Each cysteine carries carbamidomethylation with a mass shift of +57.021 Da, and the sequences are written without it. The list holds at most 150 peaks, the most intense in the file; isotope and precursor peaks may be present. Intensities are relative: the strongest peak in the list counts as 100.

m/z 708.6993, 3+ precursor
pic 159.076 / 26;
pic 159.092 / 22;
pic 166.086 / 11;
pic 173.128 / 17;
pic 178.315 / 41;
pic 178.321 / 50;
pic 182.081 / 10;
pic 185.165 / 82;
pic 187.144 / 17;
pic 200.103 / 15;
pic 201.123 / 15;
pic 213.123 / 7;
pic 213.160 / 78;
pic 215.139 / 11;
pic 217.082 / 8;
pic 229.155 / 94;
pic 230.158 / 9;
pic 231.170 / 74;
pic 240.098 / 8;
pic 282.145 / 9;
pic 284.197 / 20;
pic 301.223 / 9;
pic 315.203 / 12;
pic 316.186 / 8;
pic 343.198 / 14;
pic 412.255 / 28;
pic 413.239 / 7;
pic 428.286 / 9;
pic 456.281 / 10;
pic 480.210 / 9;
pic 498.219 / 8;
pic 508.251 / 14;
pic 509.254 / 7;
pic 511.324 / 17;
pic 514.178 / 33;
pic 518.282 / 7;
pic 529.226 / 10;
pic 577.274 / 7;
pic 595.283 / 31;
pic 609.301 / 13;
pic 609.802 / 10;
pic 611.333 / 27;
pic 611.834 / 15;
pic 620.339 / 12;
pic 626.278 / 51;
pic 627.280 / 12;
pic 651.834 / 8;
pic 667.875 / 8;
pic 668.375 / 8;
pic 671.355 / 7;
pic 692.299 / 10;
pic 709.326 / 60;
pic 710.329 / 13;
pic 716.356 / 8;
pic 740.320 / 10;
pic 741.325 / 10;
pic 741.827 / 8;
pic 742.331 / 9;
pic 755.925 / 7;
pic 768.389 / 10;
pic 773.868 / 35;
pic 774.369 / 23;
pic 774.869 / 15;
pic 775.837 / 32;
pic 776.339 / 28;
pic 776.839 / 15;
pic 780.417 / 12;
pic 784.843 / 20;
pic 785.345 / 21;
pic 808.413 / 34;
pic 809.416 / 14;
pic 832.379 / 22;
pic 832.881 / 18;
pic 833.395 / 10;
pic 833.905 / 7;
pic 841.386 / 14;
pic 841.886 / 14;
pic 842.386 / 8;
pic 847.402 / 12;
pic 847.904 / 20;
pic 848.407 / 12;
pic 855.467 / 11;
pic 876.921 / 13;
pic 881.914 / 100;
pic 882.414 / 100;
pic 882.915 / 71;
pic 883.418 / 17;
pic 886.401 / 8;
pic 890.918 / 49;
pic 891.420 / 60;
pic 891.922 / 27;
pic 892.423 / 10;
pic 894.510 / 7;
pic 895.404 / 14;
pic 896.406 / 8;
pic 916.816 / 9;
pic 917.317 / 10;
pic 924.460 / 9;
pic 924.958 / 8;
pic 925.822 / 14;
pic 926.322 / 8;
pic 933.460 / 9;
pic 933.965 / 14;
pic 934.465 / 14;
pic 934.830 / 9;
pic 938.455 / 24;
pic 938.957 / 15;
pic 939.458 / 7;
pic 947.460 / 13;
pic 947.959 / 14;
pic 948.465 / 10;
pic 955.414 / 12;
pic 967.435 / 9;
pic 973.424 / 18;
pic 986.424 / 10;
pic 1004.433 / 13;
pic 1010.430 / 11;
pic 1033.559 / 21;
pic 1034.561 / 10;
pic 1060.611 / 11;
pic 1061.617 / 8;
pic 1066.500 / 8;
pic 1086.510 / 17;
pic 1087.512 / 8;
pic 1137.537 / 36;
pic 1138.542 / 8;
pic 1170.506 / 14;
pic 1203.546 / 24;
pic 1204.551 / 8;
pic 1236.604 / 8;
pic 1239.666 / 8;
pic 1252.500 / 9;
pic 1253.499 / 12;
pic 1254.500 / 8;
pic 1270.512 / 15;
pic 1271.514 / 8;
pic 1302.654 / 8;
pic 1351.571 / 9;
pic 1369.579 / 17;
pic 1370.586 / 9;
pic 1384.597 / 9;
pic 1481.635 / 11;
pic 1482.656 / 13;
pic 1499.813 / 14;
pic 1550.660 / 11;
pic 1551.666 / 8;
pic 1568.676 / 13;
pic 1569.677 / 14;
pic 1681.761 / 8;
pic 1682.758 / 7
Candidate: VLAQVCHPKPGDEDFSIVL
Posterior probability: 99%
Could also be: none found
Error: +1.9 ppm; Backbone bonds with an ion: 13 of 18; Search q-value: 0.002; Organism: Homo sapiens; Measured neutral mass: 2123.076 Da; Stretches of unproven order: V1-L2, P8-K9, P10-D12, V18-L19
What each peak is: 185.165 = a2; 213.160 = b2; 231.170 = y2; 284.197 = b3; 412.255 = b4; 511.324 = b5; 514.178 = internal PGDED; 651.834 = b12(2+); 671.355 = b6; 716.356 = b13(2+); 773.868 = b14(2+); 774.369 = b14(2+) M+1; 774.869 = b14(2+) M+2; 780.417 = a7; 808.413 = b7; 809.416 = b7 M+1; 847.402 = b15(2+); 847.904 = b15(2+) M+1; 848.407 = b15(2+) M+2; 881.914 = b16-H2O(2+); 882.414 = b16-H2O(2+) M+1; 882.915 = b16-H2O(2+) M+2; 883.418 = b16-H2O(2+) M+3; 890.918 = b16(2+); 891.420 = b16(2+) M+1; 891.922 = b16(2+) M+2; 892.423 = b16(2+) M+3; 938.455 = b17-H2O(2+); 938.957 = b17-H2O(2+) M+1; 939.458 = b17-H2O(2+) M+2; 947.460 = b17(2+); 947.959 = b17(2+) M+1; 948.465 = b17(2+) M+2; 1033.559 = b9; 1034.561 = b9 M+1; 1302.654 = b12

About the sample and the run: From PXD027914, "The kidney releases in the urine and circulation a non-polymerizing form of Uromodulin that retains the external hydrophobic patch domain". This sample is of Homo sapiens origin. Conditions of this sample: method: Orbitrap Fusion Lumos, chymotrypsin digest, EThcD. The sample was digested using chymotrypsin. How were the ions fragmented? By HCD.